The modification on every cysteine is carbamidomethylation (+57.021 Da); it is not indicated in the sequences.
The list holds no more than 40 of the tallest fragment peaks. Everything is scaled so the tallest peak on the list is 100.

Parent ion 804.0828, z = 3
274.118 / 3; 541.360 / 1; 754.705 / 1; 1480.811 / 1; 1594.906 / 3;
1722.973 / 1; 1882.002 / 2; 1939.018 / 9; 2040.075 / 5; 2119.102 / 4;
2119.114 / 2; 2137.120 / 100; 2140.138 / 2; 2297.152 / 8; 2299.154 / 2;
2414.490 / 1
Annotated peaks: y4 at 541.360; y12 at 1480.811; y15 +CQL at 1882.002; y16 +G at 1939.018; y17 +T at 2040.075; y18 +P at 2137.120; y19 +C at 2297.152; b2 +LC at 274.118; y18-H2O at 2119.102
Best match: LCPTGCQLQEALLQQERPIR - 90%
PTMs: only the fixed ones; Elemental formula: C101H172N32O32S2; Mass error: +0.4 ppm; Bond coverage: 7 of 19; Protein match: Fibrinogen beta chain (FGB, P02675); Protein positions: 105-124; Precursor neutral mass: 2409.227 Da; Specificity: one end was not made by the enzyme; Residues the ladder does not order: C6-L8, Q9-E16, R17-R20

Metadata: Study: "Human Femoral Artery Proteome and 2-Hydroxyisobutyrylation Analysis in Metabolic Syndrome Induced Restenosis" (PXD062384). The biological source of the sample is Homo sapiens. The enzyme used for digestion was trypsin. The mass spectrometer used for acquisition was timsTOF Pro. These are deconvoluted peaks, so an ion of higher charge, the precursor included, can appear at its 1+ m/z.